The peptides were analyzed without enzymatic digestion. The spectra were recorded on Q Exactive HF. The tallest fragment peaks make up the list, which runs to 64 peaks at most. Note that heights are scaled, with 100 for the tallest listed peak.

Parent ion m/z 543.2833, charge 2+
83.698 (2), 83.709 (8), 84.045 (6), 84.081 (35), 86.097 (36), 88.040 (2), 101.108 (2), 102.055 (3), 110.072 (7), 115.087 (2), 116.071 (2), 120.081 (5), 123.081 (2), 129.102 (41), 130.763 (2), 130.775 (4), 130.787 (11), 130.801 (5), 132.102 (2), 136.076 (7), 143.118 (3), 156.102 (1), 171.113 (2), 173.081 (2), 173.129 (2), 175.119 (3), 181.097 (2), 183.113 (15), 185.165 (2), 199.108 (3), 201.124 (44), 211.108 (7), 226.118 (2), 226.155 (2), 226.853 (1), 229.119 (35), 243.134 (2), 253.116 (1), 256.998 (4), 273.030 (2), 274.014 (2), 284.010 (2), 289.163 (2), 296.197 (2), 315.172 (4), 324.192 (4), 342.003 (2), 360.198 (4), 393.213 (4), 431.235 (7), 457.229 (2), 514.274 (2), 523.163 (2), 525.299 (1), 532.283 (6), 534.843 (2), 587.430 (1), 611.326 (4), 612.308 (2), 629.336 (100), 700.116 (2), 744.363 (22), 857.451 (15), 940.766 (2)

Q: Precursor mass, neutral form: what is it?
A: The value is 1084.552 Da, the product of (m/z − 1.00728) and 2.

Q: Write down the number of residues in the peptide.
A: 10 residues long.

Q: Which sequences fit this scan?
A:
1. EVLDPTAANR (0.99)

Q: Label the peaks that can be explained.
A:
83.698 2 ?
83.709 8 ?
84.045 6 Imm-E-H2O
84.081 35 ?
86.097 36 Imm-L/I
88.040 2 Imm-D
101.108 2 ?
102.055 3 a1+
110.072 7 ?
115.087 2 ?
116.071 2 ?
120.081 5 ?
123.081 2 ?
129.102 41 ?
130.763 2 ?
130.775 4 ?
130.787 11 ?
130.801 5 ?
132.102 2 ?
136.076 7 ?
143.118 3 ?
156.102 1 ?
171.113 2 internal PT-CO
173.081 2 ?
173.129 2 ?
175.119 3 y1+
181.097 2 internal PT-H2O
183.113 15 ?
185.165 2 ?
199.108 3 internal PT
201.124 44 a2+
211.108 7 b2-H2O+
226.118 2 ?
226.155 2 ?
226.853 1 ?
229.119 35 b2+
243.134 2 ?
253.116 1 ?
256.998 4 ?
273.030 2 ?
274.014 2 ?
284.010 2 ?
289.163 2 y2+
296.197 2 ?
315.172 4 y6++
324.192 4 b3-H2O+
342.003 2 ?
360.198 4 y3+
393.213 4 ?
431.235 7 y4+
457.229 2 b4+
514.274 2 y5-H2O+
523.163 2 ?
525.299 1 ?
532.283 6 y5+
534.843 2 ?
587.430 1 ?
611.326 4 y6-H2O+
612.308 2 y6-NH3+
629.336 100 y6+
700.116 2 ?
744.363 22 y7+
857.451 15 y8+
940.766 2 ?

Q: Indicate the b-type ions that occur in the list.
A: b2 and b4.